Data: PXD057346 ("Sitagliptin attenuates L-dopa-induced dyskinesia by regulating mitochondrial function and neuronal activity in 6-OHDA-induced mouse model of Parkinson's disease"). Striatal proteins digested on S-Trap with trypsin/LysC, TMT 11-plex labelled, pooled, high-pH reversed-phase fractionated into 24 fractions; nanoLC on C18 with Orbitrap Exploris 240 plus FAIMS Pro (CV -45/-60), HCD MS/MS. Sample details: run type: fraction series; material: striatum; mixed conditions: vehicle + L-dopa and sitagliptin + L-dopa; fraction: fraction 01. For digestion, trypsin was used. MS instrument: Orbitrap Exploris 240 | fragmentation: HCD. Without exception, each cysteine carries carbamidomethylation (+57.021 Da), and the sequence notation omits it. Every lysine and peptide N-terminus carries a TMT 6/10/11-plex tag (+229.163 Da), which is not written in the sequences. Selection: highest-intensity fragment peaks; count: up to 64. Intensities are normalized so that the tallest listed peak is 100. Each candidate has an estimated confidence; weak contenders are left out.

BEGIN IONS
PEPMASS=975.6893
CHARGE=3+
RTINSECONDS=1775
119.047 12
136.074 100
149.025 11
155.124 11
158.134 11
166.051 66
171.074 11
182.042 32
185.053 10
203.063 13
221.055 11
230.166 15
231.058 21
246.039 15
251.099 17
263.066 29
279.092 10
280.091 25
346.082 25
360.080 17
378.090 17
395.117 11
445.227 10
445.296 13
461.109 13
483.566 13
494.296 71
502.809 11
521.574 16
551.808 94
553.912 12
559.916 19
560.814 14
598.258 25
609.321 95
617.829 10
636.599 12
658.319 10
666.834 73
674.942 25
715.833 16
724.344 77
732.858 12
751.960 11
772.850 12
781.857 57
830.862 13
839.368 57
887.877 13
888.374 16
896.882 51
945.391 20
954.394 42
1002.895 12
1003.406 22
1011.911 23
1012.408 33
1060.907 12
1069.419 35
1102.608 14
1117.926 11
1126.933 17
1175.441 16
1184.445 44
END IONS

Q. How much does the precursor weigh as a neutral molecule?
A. In daltons, 2924.046, from (m/z − 1.00728) × 3.

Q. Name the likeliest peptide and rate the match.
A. KREDDDDDDDDDDDDDYDNM(ox) [0.99]

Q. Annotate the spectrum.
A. imm(Y) 136.07, y1 166.05, int DD-CO 203.06, cleaved tag 230.17, int DD 231.06, int DY-CO 251.10, y2-NH3 263.07, int DY 279.09, y2 280.09, int DDD 346.08, y3-NH3 378.09, y3 395.12, int DDDD 461.11, b4++ 494.30, b5++ 551.81, b6++ 609.32, b7-NH3++ 658.32, b7++ 666.83, b8-NH3++ 715.83, b8++ 724.34, b9-H2O++ 772.85, b9++ 781.86, b10-NH3++ 830.86, b10++ 839.37, b11-H2O++ 887.88, b11-NH3++ 888.37, b11++ 896.88, b12-H2O++ 945.39, b12++ 954.39, b13-H2O++ 1002.90, b13++ 1011.91, b13++ isotope 1012.41, b14-NH3++ 1060.91, b14++ 1069.42, b5 1102.61, b15-H2O++ 1117.93, b15++ 1126.93, b16-H2O++ 1175.44, b16++ 1184.45